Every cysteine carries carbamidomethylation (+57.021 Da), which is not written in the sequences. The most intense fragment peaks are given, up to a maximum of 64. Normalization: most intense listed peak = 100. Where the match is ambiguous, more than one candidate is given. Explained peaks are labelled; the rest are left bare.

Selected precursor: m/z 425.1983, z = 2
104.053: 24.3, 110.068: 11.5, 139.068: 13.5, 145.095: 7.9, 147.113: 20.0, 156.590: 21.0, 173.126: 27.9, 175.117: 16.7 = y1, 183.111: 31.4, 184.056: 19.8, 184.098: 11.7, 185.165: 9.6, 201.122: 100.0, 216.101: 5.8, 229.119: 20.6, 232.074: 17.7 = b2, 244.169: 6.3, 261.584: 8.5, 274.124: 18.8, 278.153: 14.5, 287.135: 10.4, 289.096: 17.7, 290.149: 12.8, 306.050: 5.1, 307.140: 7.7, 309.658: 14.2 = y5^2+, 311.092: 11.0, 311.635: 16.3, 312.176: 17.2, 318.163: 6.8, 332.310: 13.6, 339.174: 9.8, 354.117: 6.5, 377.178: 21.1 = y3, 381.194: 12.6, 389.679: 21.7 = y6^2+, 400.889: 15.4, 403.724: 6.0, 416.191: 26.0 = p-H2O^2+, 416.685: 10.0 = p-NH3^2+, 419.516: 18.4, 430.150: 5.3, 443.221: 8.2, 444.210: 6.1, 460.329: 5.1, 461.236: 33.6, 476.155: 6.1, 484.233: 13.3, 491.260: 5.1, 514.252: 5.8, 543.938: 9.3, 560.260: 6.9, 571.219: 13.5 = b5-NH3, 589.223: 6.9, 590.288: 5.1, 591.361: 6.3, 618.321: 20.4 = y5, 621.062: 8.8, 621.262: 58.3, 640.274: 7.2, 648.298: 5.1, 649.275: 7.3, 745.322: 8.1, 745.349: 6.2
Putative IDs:
* ACQLDSR, probable
Modifications: only the fixed ones
Molecular formula: C32H56N12O13S
Monoisotopic mass: 848.3811 Da
Error: +1.2 ppm
Intensity explained: 17%
Backbone bonds with an ion: 4 of 6
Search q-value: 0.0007
Protein: F-box only protein 3 (FBXO3, Q9UK99)
Precursor neutral mass: 848.382 Da
Order not fixed by the main ion series: Q3-L4, D5-S6

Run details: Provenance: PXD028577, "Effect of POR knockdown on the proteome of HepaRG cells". The sample comes from Homo sapiens. Recorded for this sample: strain: HepaRG; material: differentiated HepaRG cells; genotype: vector control. The protease here was trypsin. The measurements were made on 6550 iFunnel Q-TOF LC/MS.